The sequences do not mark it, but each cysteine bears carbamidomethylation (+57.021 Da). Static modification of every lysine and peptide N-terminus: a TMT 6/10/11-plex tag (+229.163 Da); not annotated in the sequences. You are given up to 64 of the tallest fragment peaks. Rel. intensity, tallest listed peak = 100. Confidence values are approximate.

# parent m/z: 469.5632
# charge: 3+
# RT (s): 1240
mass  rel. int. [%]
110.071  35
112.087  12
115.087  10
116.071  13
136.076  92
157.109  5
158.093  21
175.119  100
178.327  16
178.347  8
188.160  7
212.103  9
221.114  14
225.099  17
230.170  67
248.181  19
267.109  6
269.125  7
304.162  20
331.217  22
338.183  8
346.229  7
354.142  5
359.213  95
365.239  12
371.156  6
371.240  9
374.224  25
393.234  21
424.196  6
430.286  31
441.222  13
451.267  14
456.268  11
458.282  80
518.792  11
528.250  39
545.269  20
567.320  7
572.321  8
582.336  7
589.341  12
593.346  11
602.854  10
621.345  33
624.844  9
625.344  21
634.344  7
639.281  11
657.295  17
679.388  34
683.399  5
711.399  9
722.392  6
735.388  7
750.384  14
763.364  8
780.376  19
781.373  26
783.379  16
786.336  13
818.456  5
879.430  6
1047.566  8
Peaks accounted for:
175.12 y1
304.16 y2
441.22 y3
221.11 y3^2+
528.25 y4
657.30 y5
786.34 y6
359.21 b1
458.28 b2
621.35 b3
750.38 b4
879.43 b5
157.11 y1-18
158.09 y1-17
424.20 y3-17
639.28 y5-18
331.22 a1
430.29 a2
593.35 a3
722.39 a4
225.10 internal SH
267.11 internal HE
354.14 internal ESH
110.07 H immonium
112.09 R-17 immonium
136.08 Y immonium
230.17 whole tag
Top hit: EVYEESHER
Conf.: 99%
Formula: C57[13C]4H92N15[15N]O22
Monoisotopic mass: 1405.6677 Da
Backbone bonds with an ion: 8 of 8
Neutral mass: 1405.668 Da
Residues whose order the peaks leave open: none

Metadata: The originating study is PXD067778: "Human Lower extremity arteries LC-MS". Source species: Homo sapiens. Protease for the digest: trypsin. The measurements used TripleTOF 5600 as the mass spectrometer and HCD for fragmentation.